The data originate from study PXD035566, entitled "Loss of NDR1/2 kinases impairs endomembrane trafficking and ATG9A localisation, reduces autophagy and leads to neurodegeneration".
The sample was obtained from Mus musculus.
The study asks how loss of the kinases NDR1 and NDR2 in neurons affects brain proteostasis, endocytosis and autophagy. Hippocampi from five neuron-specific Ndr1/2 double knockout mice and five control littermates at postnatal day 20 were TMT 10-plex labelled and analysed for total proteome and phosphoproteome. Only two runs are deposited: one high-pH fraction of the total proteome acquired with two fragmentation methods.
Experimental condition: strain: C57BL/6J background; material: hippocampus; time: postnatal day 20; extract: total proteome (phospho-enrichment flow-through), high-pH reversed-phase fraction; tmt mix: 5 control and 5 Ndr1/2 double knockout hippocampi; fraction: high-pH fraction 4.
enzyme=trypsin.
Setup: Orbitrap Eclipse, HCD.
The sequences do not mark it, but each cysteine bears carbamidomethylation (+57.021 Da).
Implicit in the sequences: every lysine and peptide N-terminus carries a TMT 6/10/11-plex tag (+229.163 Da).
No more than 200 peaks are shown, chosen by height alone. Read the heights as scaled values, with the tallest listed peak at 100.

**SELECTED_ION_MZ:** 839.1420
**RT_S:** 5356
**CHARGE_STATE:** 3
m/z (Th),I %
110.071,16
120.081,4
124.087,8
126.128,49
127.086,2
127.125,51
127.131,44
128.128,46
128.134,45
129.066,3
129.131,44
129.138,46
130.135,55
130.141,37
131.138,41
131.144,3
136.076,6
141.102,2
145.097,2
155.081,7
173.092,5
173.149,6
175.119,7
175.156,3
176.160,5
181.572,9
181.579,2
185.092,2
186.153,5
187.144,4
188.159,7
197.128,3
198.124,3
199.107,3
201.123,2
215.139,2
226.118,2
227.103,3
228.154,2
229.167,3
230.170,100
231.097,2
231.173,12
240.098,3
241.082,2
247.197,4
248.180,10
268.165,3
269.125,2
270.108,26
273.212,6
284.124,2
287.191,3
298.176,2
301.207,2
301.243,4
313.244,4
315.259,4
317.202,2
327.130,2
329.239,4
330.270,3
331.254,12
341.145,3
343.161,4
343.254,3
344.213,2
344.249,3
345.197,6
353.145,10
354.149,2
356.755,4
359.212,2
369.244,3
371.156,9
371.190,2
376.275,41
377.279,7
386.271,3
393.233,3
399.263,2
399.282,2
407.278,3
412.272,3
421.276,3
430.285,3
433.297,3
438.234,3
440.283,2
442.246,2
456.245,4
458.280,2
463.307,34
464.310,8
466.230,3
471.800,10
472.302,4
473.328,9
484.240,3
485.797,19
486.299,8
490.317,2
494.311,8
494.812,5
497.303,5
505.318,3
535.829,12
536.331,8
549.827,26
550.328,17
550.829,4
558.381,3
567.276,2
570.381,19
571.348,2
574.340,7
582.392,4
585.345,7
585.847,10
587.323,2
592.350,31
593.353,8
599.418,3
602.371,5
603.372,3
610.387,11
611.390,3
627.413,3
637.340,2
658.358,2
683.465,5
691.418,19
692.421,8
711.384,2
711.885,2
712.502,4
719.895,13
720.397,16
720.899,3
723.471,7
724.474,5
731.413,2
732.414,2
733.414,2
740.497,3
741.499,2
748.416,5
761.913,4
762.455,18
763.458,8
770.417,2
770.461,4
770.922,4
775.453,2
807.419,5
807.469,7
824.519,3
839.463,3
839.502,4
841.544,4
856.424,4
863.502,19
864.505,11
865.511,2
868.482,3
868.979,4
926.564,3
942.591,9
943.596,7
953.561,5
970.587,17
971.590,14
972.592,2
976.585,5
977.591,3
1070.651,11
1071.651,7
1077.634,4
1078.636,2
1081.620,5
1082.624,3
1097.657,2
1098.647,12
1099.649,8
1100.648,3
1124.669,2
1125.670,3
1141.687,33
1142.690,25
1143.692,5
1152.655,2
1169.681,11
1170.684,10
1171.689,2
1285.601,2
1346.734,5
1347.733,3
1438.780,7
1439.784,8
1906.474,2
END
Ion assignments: 376.275 y(1)+ | 463.307 y(2)+ | 592.350 y(3)+ | 691.418 y(4)+ | 762.455 y(5)+ | 863.502 y(6)+ | 976.585 y(7)+ | 1077.634 y(8)+ | 1346.734 y(11)+ | 386.271 b(1)+ | 627.413 b(4)+ | 740.497 b(5)+ | 841.544 b(6)+ | 421.276 b(6)++ | 970.587 b(7)+ | 485.797 b(7)++ | 1098.647 b(8)+ | 549.827 b(8)++ | 1169.681 b(9)+ | 585.345 b(9)++ | 1438.780 b(12)+ | 719.895 b(12)++ | 770.417 b(13)++ | 574.340 y(3)-H2O+ | 440.283 b(2)-NH3+ | 497.303 b(3)-NH3+ | 610.387 b(4)-NH3+ | 723.471 b(5)-NH3+ | 824.519 b(6)-NH3+ | 412.272 b(6)-H2O++ | 953.561 b(7)-NH3+ | 1081.620 b(8)-NH3+ | 1152.655 b(9)-NH3+ | 711.384 b(12)-NH3++ | 761.913 b(13)-NH3++ | 868.482 b(15)-H2O++ | 868.979 b(15)-NH3++ | 599.418 a(4)+ | 712.502 a(5)+ | 942.591 a(7)+ | 1070.651 a(8)+ | 1141.687 a(9)+ | 226.118 APG internal | 270.108 PGD internal | 341.145 APGD internal | 371.156 PGDT internal | 484.240 PGDTL internal | 230.170 cleaved tag | 126.128 tag reporter | 127.125 tag reporter | 127.131 tag reporter | 128.128 tag reporter | 128.134 tag reporter | 129.131 tag reporter | 129.138 tag reporter | 130.135 tag reporter | 130.141 tag reporter | 131.138 tag reporter | 131.144 tag reporter | 231.173 cleaved tag isotope | 377.279 y(1)+ isotope | 464.310 y(2)+ isotope | 486.299 b(7)++ isotope | 550.328 b(8)++ isotope | 550.829 b(8)++ 2nd isotope | 585.847 b(9)++ isotope | 593.353 y(3)+ isotope | 611.390 b(4)-NH3+ isotope | 692.421 y(4)+ isotope | 711.885 b(12)-NH3++ isotope | 720.397 b(12)++ isotope | 720.899 b(12)++ 2nd isotope | 724.474 b(5)-NH3+ isotope | 741.499 b(5)+ isotope | 763.458 y(5)+ isotope | 864.505 y(6)+ isotope | 865.511 y(6)+ 2nd isotope | 943.596 a(7)+ isotope | 971.590 b(7)+ isotope | 972.592 b(7)+ 2nd isotope | 977.591 y(7)+ isotope | 1071.651 a(8)+ isotope | 1078.636 y(8)+ isotope | 1082.624 b(8)-NH3+ isotope | 1099.649 b(8)+ isotope | 1100.648 b(8)+ 2nd isotope | 1142.690 a(9)+ isotope | 1143.692 a(9)+ 2nd isotope | 1170.684 b(9)+ isotope | 1171.689 b(9)+ 2nd isotope | 1347.733 y(11)+ isotope | 1439.784 b(12)+ isotope
Interpretation: RAGLLTEQAPGDTLTAVESK
P(correct): 99%
Matched intensity: 74%
Cleavages seen: 15 of 19